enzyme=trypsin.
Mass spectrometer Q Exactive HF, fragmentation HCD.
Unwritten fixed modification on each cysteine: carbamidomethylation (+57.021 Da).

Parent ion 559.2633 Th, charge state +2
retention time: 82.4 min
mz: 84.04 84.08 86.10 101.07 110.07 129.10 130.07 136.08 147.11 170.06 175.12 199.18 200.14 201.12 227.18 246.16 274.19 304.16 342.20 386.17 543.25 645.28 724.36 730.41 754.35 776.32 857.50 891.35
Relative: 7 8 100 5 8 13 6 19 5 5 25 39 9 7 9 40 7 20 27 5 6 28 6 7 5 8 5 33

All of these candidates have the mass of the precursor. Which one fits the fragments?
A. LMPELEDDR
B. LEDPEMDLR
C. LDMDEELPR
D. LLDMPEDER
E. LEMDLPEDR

D: LLDMPEDER.

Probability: 0.99
Marked peaks: E-H2O immonium = 84.04, L/I immonium = 86.10, y1 = 175.12, a2 = 199.18, b2 = 227.18, y2 = 304.16, b3 = 342.20, y5 = 645.28, y6 = 776.32, y7 = 891.35